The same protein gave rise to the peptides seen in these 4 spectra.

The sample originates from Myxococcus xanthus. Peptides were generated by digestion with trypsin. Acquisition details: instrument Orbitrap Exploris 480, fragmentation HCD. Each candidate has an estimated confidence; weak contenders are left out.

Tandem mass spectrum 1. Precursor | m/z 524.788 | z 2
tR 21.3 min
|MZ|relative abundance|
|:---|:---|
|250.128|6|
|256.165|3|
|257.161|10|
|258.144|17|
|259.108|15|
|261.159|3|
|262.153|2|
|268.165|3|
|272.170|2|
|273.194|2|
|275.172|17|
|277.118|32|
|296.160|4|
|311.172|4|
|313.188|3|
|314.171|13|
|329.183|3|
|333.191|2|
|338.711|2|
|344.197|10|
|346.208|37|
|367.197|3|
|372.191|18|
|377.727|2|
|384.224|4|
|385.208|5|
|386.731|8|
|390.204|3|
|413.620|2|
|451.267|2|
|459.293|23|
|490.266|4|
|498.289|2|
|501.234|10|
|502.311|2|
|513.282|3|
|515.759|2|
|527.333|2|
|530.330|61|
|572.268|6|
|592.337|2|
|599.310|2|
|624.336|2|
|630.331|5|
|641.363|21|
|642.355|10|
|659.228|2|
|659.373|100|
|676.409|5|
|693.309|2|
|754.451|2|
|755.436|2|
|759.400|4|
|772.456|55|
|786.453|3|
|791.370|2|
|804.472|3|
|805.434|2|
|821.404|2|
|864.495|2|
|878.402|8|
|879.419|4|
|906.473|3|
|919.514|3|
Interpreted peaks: 659.37 = y6, 530.33 = y5, 772.46 = y7, 346.21 = y3, 277.12 = b2, 459.29 = y4, 641.36 = y6-H2O, 372.19 = b3-H2O, 275.17 = y2, 258.14 = y2-NH3, 259.11 = b2-H2O, 314.17 = internal IEA, 257.16 = y2-H2O, 501.23 = b4-H2O, 386.73 = y7^2, 572.27 = b5-H2O, 385.21 = internal EALA, 384.22 = internal ALAQ, 296.16 = internal IEA-H2O, 329.18 = y3-NH3, 390.20 = b3, 313.19 = internal LAQ, 256.17 = internal ALA, 261.16 = internal FI, 377.73 = y7-H2O^2, 754.45 = y7-H2O, 755.44 = y7-NH3
Candidates, best first:
- EFIEALAQK (99%)

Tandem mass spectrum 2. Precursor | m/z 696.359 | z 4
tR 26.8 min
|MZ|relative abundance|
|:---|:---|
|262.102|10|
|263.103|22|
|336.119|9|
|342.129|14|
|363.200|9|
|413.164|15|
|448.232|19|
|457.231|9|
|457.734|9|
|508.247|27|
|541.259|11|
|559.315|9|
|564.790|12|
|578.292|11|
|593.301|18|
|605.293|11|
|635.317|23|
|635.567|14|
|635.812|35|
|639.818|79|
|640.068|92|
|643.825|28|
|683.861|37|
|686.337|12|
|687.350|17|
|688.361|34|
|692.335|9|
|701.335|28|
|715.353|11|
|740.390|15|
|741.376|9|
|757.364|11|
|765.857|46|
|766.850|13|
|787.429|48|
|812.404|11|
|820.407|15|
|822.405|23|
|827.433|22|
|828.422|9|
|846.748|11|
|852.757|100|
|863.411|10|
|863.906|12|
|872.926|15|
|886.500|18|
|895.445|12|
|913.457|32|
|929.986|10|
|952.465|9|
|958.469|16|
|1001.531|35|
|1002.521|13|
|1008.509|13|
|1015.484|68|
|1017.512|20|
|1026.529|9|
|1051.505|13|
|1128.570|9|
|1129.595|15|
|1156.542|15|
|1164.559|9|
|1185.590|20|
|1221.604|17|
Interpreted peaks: 852.76 = y24^3, 640.07 = y24^4 M+1, 639.82 = y24^4, 1015.48 = y9, 765.86 = y14^2, 643.83 = y12^2, 701.34 = y13^2, 508.25 = y9^2, 822.41 = y15^2, 635.32 = y12-NH3^2, 827.43 = y7, 1185.59 = y11, 593.30 = y11^2, 1221.60 = y23-NH3^2, 958.47 = y8, 740.39 = y6, 413.16 = internal PDEA, 820.41 = y23^3, 872.93 = y16^2, 342.13 = internal PDE, 1008.51 = y19^2, 564.79 = y10^2, 863.91 = y16-H2O^2, 541.26 = internal PDEAK, 457.23 = internal DELV, 692.34 = y13-H2O^2, 1128.57 = y10
Candidates, best first:
- LIPDEAKGTLTIEDTGIGMSHDELVK (99%)
Probable second peptide in the scan: GLGYDVVEIDVGR [z=2] - 605.29 = b6, 688.36 = y6, 787.43 = y7, 886.50 = y8, 1001.53 = y9

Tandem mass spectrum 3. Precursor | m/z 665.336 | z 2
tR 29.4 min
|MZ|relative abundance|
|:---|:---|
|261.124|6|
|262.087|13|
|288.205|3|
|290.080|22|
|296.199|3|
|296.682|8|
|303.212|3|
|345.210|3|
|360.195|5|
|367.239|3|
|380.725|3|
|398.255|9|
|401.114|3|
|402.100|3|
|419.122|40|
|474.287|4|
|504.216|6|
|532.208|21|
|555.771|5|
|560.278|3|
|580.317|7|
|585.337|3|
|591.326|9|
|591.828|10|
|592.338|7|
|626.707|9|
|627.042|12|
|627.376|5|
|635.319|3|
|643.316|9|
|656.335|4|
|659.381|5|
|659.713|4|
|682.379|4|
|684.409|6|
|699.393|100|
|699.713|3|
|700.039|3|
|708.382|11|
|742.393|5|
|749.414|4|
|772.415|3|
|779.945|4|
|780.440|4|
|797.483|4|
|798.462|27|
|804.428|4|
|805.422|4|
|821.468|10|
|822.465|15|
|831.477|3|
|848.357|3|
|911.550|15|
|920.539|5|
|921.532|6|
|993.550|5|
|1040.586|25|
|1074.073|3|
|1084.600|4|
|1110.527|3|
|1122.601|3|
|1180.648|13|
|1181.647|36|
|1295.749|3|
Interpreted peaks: 699.39 = y5, 419.12 = b3, 798.46 = y6, 1040.59 = y8, 290.08 = b2, 532.21 = b4, 911.55 = y7, 262.09 = a2, 656.34 = prec-H2O^2, 474.29 = y3, 401.11 = b3-H2O, 288.21 = y2
Candidates, best first:
- C[+57.0215]EELVPQWLR (99%)
Probable second peptide in the scan: INLAEQGYDLNKIPYVIQYNKR [z=4] - 303.21 = y2, 580.32 = y4, 708.38 = y5, 821.47 = y6, 1180.65 = y9

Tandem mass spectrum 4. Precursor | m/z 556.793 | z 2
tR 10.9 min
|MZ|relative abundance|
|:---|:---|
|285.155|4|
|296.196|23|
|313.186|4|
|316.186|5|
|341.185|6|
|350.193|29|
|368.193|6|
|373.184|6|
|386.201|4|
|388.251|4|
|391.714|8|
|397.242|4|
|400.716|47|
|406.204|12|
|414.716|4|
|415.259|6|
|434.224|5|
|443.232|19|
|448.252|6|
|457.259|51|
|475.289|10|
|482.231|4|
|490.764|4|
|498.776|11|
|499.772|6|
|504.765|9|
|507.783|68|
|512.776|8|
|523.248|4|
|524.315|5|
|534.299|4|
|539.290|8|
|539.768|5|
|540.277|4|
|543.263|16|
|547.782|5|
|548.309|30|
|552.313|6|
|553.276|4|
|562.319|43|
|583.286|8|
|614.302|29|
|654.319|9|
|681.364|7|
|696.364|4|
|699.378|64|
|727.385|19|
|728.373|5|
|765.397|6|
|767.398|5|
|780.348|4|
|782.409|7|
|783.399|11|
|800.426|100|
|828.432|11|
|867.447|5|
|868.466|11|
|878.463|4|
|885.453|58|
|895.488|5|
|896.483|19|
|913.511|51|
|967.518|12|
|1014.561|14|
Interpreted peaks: 885.45 = y9, 614.30 = y6, 727.39 = y7, 443.23 = y9^2, 543.26 = y5, 406.20 = y4, 828.43 = y8, 499.77 = y10^2, 552.31 = b6-H2O, 368.19 = b4-H2O, 867.45 = y9-H2O, 434.22 = y9-H2O^2, 547.78 = prec-H2O^2, 414.72 = y8^2, 285.16 = b3, 386.20 = b4, 490.76 = y10-H2O^2
Candidates, best first:
- NLGTIAHSGSR (99%)
Probable second peptide in the scan: VTITHSSGLAK [z=2] - 475.29 = y5, 562.32 = y6, 699.38 = y7, 783.40 = b8, 800.43 = y8, 896.48 = b9, 913.51 = y9, 967.52 = b10, 1014.56 = y10

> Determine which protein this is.
Chaperone protein HtpG (htpG, Q1CZI7).

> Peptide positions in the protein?
LIPDEAKGTLTIEDTGIGMSHDELVK (72-97), NLGTIAHSGSR (98-108), EFIEALAQK (109-117), CEELVPQWLR (318-327).

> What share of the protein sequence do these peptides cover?
Covered residues: 56/654 (9%).